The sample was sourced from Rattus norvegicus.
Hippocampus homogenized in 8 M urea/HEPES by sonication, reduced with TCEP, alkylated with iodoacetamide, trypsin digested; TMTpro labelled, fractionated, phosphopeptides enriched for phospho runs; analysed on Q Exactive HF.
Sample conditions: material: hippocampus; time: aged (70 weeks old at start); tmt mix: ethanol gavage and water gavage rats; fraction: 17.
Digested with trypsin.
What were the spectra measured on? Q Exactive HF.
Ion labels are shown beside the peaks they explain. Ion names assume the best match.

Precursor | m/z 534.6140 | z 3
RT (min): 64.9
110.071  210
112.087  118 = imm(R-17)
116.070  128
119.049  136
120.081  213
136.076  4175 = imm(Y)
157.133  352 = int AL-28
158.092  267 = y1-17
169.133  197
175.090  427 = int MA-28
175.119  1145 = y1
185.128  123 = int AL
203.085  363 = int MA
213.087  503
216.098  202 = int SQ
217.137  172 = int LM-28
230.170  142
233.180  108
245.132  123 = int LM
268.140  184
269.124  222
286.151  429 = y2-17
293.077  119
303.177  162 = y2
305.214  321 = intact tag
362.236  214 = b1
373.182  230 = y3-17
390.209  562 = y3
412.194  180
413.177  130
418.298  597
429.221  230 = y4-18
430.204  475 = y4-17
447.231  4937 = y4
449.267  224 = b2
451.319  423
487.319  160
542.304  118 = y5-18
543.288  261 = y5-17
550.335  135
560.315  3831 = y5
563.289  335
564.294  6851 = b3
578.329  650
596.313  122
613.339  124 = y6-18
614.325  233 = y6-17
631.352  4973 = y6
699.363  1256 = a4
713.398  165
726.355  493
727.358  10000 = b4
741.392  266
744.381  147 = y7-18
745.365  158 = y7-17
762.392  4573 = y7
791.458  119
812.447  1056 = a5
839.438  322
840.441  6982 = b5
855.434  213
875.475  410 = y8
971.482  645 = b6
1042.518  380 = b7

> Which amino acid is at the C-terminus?
Residue: arginine (R).

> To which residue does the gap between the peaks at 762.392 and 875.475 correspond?
Delta = 113.083; match: leucine or isoleucine (L/I) (residue mass 113.084).

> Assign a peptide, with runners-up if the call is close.
[TMTpro]-GSDYLMALGSQR
Certainty: almost certain, 99%

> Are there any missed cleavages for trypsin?
The peptide contains none.

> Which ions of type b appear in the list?
b1, b2, b3, b4, b5, b6 and b7.

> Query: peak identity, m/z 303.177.
At m/z 303.177 the ion is y2, which denotes the last 2 residues (QR), charge 1+.